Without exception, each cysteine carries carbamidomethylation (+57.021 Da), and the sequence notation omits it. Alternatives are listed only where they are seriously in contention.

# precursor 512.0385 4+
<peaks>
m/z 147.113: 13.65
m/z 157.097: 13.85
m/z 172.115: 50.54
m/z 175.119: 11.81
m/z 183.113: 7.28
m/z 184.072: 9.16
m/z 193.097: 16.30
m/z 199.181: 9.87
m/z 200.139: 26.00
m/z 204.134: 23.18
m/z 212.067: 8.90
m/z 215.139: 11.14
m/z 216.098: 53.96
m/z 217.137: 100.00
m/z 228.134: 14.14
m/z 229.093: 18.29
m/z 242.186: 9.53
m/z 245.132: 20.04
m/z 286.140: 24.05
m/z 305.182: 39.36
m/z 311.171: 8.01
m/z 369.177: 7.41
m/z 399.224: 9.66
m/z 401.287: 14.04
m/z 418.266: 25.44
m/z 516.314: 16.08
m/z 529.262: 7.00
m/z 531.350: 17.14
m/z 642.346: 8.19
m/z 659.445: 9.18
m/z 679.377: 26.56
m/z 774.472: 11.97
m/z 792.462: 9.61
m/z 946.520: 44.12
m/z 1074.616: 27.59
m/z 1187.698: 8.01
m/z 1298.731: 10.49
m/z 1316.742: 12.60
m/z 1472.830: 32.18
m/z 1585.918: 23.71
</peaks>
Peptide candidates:
* MLTNIGVELKGDDKLLTGK | 99%
Mods: none
Molecular formula: C89H157N23O29S
Monoisotopic mass: 2044.1238 Da
Precursor mass error: +0.5 ppm
Matched intensity: 72%
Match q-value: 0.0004
Source protein: Elongation factor 2 (PF3D7_1451100, Q8IKW5)
Location: 289-307
Organism: Plasmodium falciparum
Peak assignments: {"147.113": "y1", "157.097": "int GV", "200.139": "int NI-CO", "204.134": "y2", "215.139": "int LT", "216.098": "int TN", "217.137": "a2", "228.134": "int NI", "242.186": "int LK", "245.132": "b2", "286.140": "int GVE", "305.182": "y3", "399.224": "int IGVE", "418.266": "y4", "531.350": "y5", "659.445": "y6", "774.472": "y7", "946.520": "y9", "1074.616": "y10", "1187.698": "y11", "1298.731": "y12-H2O", "1316.742": "y12", "1472.830": "y14", "1585.918": "y15"}
Probably mixed in: NNIYDILR [z=2] - y1 175.119, b2 229.093, y3 401.287, y4 516.314, y5 679.377, y6 792.462

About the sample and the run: The analysed material came from Plasmodium falciparum 3D7. Sample details: strain: 3D7; genotype: PfMed31 HA-tagged; treatment: bait: PfMed31-HA. Digestion was done with trypsin. Note that the instrument was Q Exactive.